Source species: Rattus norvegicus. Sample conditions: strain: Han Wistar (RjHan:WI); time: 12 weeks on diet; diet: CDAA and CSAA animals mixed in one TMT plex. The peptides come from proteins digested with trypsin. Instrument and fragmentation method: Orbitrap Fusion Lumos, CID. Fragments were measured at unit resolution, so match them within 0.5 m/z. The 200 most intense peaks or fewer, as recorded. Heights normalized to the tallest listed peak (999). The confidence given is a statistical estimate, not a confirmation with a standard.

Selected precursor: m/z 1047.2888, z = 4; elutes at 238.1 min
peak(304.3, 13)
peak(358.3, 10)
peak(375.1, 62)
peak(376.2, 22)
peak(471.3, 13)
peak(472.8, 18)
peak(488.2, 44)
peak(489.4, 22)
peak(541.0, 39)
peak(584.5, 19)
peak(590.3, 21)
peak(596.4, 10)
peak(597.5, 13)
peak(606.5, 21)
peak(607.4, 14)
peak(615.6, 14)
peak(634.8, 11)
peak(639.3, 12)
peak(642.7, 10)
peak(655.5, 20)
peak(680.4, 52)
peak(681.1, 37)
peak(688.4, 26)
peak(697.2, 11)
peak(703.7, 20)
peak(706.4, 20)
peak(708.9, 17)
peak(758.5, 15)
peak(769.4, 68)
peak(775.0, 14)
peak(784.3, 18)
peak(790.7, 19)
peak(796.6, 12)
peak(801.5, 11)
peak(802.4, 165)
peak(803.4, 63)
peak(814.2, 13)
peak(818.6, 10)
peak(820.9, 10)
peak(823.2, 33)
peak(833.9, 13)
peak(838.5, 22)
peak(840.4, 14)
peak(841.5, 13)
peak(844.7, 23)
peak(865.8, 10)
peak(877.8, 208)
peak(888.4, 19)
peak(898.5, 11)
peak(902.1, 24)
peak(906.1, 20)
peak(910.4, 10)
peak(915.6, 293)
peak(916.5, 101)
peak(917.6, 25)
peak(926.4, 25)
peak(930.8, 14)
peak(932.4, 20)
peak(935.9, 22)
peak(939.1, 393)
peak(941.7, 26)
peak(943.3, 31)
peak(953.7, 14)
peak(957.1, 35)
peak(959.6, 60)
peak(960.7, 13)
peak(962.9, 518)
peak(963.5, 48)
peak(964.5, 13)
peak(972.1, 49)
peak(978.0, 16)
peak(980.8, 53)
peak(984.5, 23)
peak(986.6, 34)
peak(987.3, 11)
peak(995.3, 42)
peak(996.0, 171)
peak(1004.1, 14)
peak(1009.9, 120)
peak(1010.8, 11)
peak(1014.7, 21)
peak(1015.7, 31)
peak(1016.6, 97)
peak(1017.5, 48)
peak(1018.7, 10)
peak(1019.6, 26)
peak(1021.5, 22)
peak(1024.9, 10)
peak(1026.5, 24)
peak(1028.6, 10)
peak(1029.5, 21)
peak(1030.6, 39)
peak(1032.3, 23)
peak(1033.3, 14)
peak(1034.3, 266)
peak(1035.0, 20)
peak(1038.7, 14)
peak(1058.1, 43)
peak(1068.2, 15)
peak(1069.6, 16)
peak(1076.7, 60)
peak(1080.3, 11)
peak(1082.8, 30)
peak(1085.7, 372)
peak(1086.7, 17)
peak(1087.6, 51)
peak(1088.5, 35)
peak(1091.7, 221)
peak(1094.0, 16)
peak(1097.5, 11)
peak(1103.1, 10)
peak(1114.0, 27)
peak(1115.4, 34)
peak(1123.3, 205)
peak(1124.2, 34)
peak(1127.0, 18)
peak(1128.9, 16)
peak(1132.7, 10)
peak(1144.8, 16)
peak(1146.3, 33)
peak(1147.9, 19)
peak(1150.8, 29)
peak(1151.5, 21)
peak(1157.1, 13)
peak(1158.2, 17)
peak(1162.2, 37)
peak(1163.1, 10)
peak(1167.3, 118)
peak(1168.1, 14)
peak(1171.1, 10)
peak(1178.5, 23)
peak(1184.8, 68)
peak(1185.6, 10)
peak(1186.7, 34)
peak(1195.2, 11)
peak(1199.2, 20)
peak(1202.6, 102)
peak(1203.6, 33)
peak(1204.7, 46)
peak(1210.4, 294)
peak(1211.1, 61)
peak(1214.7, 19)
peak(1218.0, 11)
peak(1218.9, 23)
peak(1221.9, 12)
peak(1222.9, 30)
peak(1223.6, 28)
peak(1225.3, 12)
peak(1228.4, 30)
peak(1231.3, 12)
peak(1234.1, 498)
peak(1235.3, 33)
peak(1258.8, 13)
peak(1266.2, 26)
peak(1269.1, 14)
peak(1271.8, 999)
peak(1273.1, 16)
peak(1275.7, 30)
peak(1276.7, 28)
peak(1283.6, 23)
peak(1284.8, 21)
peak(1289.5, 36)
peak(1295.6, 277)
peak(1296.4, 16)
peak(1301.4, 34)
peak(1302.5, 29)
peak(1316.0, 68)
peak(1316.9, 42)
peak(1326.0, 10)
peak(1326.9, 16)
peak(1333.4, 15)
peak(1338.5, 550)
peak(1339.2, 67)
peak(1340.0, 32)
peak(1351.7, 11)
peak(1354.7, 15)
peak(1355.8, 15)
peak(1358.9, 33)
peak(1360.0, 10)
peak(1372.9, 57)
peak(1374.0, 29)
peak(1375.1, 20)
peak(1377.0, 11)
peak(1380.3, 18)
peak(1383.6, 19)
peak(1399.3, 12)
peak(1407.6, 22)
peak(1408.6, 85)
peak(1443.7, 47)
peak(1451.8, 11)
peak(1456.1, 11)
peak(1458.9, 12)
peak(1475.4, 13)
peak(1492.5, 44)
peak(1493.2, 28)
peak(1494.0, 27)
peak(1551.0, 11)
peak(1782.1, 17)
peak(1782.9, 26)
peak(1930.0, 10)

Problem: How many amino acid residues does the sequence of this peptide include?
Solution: Residues: 36.

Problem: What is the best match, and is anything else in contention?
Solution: [TMT6plex]-MK[TMT6plex]PEFESAAEVLHGDAESSGVLAAVDATINEALAER (99%)

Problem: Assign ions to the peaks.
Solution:
1338.5	b_35 3+
962.9	b_24 3+
1234.1	b_32 3+
939.1	b_23 3+
1210.4	b_31 3+
915.6	y_8
1034.3	b_26 3+
1091.7	b_5
877.8	b_21 3+
1123.3	b_29-H2O 3+ or b_29-NH3 3+
996.0	b_25 3+
802.4	y_7
1167.3	b_30 3+
1202.6	y_11
916.5	y_8 iso1
1016.6	y_9
803.4	y_7 iso1
375.1	y_3
1087.6	y_10
1017.5	y_9 iso1
1443.7	y_14
488.2	y_4
1088.5	y_10 iso1
1203.6	y_11 iso1
688.4	y_6
1266.2	b_20 2+
1782.9	y_18-NH3
376.2	y_3 iso1

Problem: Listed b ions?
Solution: b5, b20, b21, b23, b24, b25, b26, b30, b31, b32 and b35.

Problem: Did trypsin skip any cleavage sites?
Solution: No missed sites.

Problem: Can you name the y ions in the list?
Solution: y3, y4, y6, y7, y8, y9, y10, y11 and y14.